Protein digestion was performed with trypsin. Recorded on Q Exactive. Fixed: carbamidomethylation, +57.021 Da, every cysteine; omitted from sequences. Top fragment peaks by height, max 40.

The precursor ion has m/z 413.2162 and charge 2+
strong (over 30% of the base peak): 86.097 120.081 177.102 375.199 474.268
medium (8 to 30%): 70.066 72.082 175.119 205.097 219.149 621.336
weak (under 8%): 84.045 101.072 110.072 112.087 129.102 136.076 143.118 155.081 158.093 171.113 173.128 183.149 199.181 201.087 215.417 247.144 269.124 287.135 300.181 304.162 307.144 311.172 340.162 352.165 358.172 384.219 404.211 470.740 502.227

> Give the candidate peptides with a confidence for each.
1. GFFVAER, 0.99

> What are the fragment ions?
ion	m/z
F immonium	120.08
a2	177.10
y3	375.20
y4	474.27
y5	621.34
y1	175.12
int FV-CO	219.15
b2	205.10
V immonium	72.08
int FV	247.14
y3-NH3	358.17
int VA-CO	143.12
b3	352.17
y2	304.16
prec-H2O++	404.21
y1-NH3	158.09
E-H2O immonium	84.05
int AE	201.09
int VA	171.11
y2-NH3	287.14
R-NH3 immonium	112.09
y5++	311.17

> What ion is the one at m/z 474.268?
For m/z 474.268, the assignment is y4: the last 4 residues (VAER), charge 1+.